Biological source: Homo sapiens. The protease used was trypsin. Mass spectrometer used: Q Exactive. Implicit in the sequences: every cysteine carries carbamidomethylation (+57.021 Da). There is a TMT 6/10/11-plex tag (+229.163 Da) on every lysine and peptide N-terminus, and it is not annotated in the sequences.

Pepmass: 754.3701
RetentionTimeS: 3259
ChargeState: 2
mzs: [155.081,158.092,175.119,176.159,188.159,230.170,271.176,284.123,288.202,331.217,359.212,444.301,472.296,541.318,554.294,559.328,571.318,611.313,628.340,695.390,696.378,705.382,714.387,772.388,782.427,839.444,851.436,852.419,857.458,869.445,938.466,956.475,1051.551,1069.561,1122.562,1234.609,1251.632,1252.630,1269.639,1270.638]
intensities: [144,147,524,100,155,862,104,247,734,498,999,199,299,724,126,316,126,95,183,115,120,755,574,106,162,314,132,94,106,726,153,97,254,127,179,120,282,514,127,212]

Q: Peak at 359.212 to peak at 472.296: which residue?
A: Subtraction gives 113.084, which matches the residue mass of leucine or isoleucine (L/I) (113.084).

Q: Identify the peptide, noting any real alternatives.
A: {"EIS[+79.9663]PGSGPGEIR": "99%"}

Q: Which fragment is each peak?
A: y1 at 175.119, y2 at 288.202, y5 at 571.318, y6 at 628.340, y8 at 772.388, y9 at 869.445, b1 at 359.212, b2 at 472.296, y1-NH3 at 158.092, y2-NH3 at 271.176, y5-NH3 at 554.294, y6-NH3 at 611.313, y9-H2O at 851.436, y9-NH3 at 852.419, y10-H3PO4 at 938.466, y11-H3PO4 at 1051.551, b3-H3PO4 at 541.318, b5-H3PO4 at 695.390, b6-H3PO4 at 782.427, b7-H3PO4 at 839.444, b10-H3PO4 at 1122.562, a1 at 331.217, a2 at 444.301, parent-H3PO4++ at 705.382, int. PG at 155.081, int. PGE at 284.123, whole tag at 230.170

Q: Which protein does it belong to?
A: Band 4.1-like protein 2 (EPB41L2, O43491), residues 713 to 724.

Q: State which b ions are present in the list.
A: b1 and b2.

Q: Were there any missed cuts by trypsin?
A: None were missed.